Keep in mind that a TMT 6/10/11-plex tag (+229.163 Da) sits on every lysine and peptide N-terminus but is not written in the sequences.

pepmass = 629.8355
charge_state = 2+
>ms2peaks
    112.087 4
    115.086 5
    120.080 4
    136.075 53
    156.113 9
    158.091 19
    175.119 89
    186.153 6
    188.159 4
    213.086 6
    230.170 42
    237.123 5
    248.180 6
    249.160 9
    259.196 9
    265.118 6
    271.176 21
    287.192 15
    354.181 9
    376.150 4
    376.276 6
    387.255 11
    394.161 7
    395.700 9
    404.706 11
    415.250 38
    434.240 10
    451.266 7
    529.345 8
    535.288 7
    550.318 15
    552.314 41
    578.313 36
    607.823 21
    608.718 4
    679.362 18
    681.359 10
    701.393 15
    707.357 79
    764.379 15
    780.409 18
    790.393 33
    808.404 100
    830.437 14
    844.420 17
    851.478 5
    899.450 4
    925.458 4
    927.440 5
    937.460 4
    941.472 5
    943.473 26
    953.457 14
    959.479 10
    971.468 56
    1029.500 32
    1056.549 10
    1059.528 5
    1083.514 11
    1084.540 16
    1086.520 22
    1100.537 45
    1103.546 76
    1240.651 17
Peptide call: GQYETYLR - 0.99
Molecular formula: C54[13C]4H88N13[15N]O17
Calculated mass: 1257.6556 Da
Precursor neutral mass: 1257.656 Da
Order not shown by the fragments: none
Assignments:
- b5, 808.404
- y1, 175.119
- b4, 707.357
- b6, 971.468
- immonium Y, 136.075
- tag ion, 230.170
- y4, 552.314
- b2, 415.250
- b3, 578.313
- b5-H2O, 790.393
- a6, 943.473
- y2-NH3, 271.176
- y1-NH3, 158.091
- a5, 780.409
- a4, 679.362
- y6, 844.420
- b1, 287.192
- a3, 550.318
- b6-H2O, 953.457
- a2, 387.255
- y5, 681.359
- y3-NH3, 434.240
- a1, 259.196
- y3, 451.266
- int(YET), 394.161
- y4-NH3, 535.288
- int(TY), 265.118
- int(TY-CO), 237.123
- int(YET-H2O), 376.150
- immonium R-NH3, 112.087

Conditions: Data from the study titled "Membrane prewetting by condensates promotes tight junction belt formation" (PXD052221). Origin (species): Canis lupus familiaris. The protein sample was treated with trypsin for digestion. What were the spectra measured on? Orbitrap Fusion Lumos.